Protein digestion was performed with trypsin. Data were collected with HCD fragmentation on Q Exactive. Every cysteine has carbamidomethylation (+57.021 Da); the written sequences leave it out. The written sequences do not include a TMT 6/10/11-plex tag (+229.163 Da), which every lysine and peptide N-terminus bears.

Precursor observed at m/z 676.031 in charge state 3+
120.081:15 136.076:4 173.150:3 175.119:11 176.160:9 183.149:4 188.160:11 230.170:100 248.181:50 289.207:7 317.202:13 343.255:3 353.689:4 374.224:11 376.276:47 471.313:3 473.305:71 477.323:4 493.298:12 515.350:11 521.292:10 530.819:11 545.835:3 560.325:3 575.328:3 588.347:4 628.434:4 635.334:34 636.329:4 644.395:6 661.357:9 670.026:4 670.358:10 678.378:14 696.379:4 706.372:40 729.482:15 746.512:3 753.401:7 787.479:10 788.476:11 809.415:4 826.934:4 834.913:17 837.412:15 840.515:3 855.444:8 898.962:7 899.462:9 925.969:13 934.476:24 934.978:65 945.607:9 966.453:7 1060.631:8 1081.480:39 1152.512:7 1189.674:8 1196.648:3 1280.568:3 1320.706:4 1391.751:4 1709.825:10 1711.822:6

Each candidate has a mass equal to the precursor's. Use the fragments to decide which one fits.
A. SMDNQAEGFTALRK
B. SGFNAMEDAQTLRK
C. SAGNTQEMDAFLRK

Answer: B

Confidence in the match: 99%
Identified fragments: immonium F (120.081); whole tag (230.170); a1 (289.207); b1 (317.202); b2 (374.224); y1 (376.276); y6²⁺ (473.305); a3 (493.298); y2-NH3 (515.350); b3 (521.292); y7²⁺ (530.819); y3-NH3 (628.434); b4 (635.334); precursor-H2O³⁺ (670.026); precursor-NH3³⁺ (670.358); a5 (678.378); y10²⁺ (696.379); b5 (706.372); y4-NH3 (729.482); y4 (746.512); y11²⁺ (753.401); a6 (809.415); y12²⁺ (826.934); b6 (837.412); y13²⁺ (855.444); y6 (945.607); b7 (966.453); y7 (1060.631); b8 (1081.480); b9 (1152.512); y8 (1189.674); b10 (1280.568); y9 (1320.706); y10 (1391.751)